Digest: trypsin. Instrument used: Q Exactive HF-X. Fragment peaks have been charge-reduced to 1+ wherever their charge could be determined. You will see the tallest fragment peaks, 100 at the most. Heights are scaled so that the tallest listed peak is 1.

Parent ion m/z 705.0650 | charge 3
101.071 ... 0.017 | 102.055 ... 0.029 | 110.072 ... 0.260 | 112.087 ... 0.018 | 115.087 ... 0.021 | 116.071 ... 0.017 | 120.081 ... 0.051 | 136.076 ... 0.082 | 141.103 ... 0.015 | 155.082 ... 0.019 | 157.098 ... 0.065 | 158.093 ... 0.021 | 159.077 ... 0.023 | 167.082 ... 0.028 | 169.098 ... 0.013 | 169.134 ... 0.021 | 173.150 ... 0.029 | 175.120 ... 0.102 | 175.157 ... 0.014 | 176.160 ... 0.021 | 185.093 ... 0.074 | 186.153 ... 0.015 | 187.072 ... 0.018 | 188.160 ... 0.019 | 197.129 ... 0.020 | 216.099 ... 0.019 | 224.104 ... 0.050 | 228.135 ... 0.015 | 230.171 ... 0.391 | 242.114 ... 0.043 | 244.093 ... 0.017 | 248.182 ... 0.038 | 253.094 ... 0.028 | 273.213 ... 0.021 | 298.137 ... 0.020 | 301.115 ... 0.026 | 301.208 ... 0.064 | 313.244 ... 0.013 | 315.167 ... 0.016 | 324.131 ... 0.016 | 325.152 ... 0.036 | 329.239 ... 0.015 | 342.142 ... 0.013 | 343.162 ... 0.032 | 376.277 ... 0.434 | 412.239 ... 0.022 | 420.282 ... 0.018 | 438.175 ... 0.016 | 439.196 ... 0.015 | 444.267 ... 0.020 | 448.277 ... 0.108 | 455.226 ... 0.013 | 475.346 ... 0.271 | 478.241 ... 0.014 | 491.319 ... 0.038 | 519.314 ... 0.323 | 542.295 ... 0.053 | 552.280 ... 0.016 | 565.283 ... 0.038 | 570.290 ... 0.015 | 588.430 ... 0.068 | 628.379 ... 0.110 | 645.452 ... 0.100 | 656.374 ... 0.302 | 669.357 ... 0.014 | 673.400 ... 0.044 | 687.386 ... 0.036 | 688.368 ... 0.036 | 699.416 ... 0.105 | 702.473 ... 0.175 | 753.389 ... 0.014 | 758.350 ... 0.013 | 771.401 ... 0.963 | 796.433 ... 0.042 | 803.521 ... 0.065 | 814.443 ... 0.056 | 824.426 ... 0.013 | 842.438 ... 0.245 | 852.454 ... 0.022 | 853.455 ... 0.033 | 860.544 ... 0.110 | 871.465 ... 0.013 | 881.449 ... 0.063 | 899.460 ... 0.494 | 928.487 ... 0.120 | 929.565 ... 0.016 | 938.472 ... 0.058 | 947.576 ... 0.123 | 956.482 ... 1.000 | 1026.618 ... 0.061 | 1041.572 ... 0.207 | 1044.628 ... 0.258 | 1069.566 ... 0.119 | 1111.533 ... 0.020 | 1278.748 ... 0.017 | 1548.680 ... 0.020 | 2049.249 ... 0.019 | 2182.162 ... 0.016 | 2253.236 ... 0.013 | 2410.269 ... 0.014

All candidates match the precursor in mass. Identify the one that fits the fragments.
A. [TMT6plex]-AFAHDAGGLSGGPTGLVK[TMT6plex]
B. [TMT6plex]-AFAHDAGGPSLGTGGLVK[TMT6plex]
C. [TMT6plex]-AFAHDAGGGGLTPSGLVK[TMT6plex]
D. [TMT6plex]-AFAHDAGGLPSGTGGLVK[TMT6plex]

The answer is D. A count of matched b and y ions gives 14 for A, 15 for B, 12 for C and 18 for D.

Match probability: 0.99
Fragment assignments: 376.277 y1, 475.346 y2, 588.430 y3, 645.452 y4, 702.473 y5, 803.521 y6, 860.544 y7, 947.576 y8, 1044.628 y9, 301.208 b1, 448.277 b2, 519.314 b3, 656.374 b4, 771.401 b5, 842.438 b6, 899.460 b7, 956.482 b8, 1069.566 b9, 929.565 y8-H2O, 1026.618 y9-H2O, 753.389 b5-H2O, 824.426 b6-H2O, 881.449 b7-H2O, 938.472 b8-H2O, 273.213 a1, 420.282 a2, 491.319 a3, 628.379 a4, 814.443 a6, 871.465 a7, 928.487 a8, 1041.572 a9, 157.098 internal PS-CO, 159.077 internal GT, 167.082 internal PS-H2O, 185.093 internal PS, 187.072 internal DA, 216.099 internal GTG, 224.104 internal PSG-H2O, 228.135 internal GGL, 242.114 internal PSG, 244.093 internal DAG, 253.094 internal HD, 301.115 internal DAGG, 324.131 internal AHD, 343.162 internal PSGT, 110.072 immonium H, 120.081 immonium F, 230.171 intact tag